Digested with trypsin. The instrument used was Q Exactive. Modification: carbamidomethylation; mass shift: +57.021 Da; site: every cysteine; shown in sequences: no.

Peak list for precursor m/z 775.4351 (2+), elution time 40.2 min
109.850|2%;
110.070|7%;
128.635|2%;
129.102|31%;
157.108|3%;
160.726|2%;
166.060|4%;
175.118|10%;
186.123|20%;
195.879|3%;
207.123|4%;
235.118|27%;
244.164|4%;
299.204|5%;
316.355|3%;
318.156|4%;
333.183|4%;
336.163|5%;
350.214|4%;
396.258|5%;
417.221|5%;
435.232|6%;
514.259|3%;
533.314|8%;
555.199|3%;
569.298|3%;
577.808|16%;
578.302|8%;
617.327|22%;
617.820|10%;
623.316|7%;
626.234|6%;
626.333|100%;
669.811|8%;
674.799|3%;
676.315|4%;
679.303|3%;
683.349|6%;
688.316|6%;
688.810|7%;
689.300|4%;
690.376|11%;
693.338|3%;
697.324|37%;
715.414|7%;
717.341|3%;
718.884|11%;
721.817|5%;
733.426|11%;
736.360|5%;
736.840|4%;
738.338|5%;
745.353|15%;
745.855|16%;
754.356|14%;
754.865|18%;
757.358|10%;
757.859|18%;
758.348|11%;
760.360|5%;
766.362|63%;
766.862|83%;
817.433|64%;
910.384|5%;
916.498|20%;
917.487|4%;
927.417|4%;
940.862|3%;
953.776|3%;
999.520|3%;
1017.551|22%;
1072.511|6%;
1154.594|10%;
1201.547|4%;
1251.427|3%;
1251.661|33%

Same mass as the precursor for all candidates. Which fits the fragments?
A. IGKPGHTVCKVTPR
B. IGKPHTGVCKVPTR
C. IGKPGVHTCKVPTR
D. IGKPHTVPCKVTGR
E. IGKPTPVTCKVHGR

Candidate D, IGKPHTVPCKVTGR.

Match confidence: 99%
Annotation:
- y1, 175.118
- y3, 333.183
- y7, 817.433
- y8, 916.498
- y9, 1017.551
- y10, 1154.594
- y10(2+), 577.808
- y11, 1251.661
- y11(2+), 626.333
- y12(2+), 690.376
- y13(2+), 718.884
- b3, 299.204
- b4, 396.258
- b5, 533.314
- b7, 733.426
- y1-H2O, 157.108
- y9-H2O, 999.520
- y10-NH3(2+), 569.298
- y11-H2O(2+), 617.327
- y11-NH3(2+), 617.820
- b7-H2O, 715.414
- internal-GK, 186.123
- internal-PH-CO, 207.123
- internal-PH, 235.118
- internal-PHT-H2O, 318.156
- internal-PHT, 336.163
- internal-PHTV, 435.232
- immonium H, 110.070